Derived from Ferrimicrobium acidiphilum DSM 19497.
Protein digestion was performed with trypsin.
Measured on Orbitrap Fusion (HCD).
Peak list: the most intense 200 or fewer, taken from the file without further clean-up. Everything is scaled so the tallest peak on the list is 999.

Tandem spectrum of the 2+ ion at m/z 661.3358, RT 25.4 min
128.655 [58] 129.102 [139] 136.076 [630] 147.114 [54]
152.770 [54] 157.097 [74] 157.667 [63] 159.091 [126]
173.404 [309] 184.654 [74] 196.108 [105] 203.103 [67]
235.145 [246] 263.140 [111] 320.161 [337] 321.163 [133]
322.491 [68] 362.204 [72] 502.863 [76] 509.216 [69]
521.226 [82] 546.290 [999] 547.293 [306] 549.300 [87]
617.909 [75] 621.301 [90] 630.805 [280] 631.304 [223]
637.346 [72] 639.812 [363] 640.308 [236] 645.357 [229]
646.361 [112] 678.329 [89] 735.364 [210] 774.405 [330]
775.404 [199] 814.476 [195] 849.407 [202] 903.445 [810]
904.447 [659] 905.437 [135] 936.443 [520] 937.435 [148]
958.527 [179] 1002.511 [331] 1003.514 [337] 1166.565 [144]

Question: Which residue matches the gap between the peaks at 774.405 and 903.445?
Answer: The peaks are 129.040 apart, matching glutamate (E) with residue mass 129.043.

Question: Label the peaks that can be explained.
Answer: y1 +K (147.114), y3 +SQ (362.204), y5 +PS (546.290), y6 +V (645.357), y7 +E (774.405), y8 +E (903.445), y9 +V (1002.511), b2 +GV (157.097), b3 +Y (320.161), a2 (129.102), int VY-CO (235.145), int VY (263.140), int YVEE (521.226), imm Y (136.076), b3 isotope (321.163), y5 isotope (547.293), y6 isotope (646.361), y7 isotope (775.404), y8 isotope (904.447), y9 isotope (1003.514)

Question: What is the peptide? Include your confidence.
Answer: GVYVEEVPSSQK
P(correct): 0.99

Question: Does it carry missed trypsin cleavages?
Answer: Count: 0.

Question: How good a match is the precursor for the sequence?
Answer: Theory gives m/z 661.3353; the error is then +0.7 ppm.

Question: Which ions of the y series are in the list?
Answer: y1, y3, y5, y6, y7, y8 and y9.

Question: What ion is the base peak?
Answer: Peak m/z 546.290 -> y5: the last 5 residues (PSSQK), charge 1+.